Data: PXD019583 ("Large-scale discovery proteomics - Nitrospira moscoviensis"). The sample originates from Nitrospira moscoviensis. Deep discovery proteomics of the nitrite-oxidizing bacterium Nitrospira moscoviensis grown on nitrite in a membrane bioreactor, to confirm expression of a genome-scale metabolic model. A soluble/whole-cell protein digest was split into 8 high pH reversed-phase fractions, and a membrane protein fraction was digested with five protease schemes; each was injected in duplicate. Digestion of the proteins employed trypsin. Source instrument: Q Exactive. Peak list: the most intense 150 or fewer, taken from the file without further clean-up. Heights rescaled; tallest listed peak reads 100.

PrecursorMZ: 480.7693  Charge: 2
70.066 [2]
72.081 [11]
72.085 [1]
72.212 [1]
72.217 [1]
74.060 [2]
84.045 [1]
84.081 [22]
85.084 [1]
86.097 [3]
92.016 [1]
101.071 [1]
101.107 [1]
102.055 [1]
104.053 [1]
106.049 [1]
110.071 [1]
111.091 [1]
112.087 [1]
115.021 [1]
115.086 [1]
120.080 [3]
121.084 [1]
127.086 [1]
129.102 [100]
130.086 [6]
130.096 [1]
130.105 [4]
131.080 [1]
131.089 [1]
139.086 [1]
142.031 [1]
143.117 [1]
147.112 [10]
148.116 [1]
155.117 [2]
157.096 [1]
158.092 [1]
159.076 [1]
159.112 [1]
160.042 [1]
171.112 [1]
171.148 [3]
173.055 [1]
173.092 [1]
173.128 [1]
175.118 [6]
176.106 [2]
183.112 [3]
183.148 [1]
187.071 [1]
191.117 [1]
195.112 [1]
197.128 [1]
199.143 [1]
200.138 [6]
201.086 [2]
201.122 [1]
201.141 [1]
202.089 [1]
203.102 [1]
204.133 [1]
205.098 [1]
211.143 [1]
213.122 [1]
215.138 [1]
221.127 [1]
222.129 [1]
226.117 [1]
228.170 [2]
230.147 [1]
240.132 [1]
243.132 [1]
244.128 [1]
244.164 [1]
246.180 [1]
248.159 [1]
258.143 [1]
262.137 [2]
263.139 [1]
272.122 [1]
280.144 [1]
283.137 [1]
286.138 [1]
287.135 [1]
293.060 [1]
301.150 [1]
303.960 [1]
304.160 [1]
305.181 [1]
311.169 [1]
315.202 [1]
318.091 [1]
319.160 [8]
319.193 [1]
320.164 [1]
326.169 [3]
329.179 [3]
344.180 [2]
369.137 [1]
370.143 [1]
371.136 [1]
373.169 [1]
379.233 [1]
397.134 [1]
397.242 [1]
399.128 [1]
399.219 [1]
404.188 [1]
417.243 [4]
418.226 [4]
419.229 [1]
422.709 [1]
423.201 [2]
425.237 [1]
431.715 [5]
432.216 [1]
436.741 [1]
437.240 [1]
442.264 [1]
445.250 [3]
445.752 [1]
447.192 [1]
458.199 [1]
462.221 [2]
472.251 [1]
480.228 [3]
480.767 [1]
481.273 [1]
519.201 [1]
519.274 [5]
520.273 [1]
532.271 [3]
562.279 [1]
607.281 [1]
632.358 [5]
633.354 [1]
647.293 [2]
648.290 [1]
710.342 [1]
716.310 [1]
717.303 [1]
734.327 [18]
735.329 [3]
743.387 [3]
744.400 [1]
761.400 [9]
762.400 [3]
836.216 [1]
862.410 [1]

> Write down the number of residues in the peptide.
Length: 9 residues.

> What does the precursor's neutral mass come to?
959.524 Da, where the mass equals 2 times (m/z − 1.00728).

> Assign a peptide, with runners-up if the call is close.
AKELTVGDK 0.99

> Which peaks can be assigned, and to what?
y_1 = 147.11 | y_2 = 262.14 | y_3 = 319.16 | y_4 = 418.23 | y_5 = 519.27 | y_6 = 632.36 | y_7 = 761.40 | y_8^2 = 445.25 | b_2 = 200.14 | b_3 = 329.18 | b_4 = 442.26 | y_1-18 = 129.10 | y_1-17 = 130.09 | y_2-18 = 244.13 | y_3-18 = 301.15 | y_7-18 = 743.39 | y_8-17^2 = 436.74 | b_2-17 = 183.11 | b_3-18 = 311.17 | b_4-17 = 425.24 | b_4-17^2 = 213.12 | precursor-17^2 = 472.25 | precursor^2 = 480.77 | int TVG-18 = 240.13 | int TVG = 258.14 | int VGD = 272.12 | int ELT-18 = 326.17 | int ELT = 344.18 | int TVGD = 373.17 | imm(V) = 72.08 | imm(T) = 74.06 | imm(E-18) = 84.05 | imm(K-17) = 84.08 | imm(L/I) = 86.10 | imm(K) = 101.11 | imm(E) = 102.06 | imm(K-17) 13C = 85.08 | y_1-18 13C = 130.11 | y_1 13C = 148.12 | b_2 13C = 201.14 | y_2 13C = 263.14 | y_3 13C = 320.16 | y_4 13C = 419.23 | y_8-17^2 13C = 437.24 | y_8^2 13C = 445.75 | precursor^2 13C = 481.27 | y_5 13C = 520.27 | y_7 13C = 762.40

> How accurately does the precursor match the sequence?
The theoretical value, m/z 480.7717, yields a relative error of -4.9 ppm.

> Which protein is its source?
thioredoxin-dependent peroxiredoxin (bcp, A0A0K2GAH9), residues 2 to 10.

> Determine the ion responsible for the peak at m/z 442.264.
m/z 442.264: b_4, the first 4 residues (AKEL), charge 1+.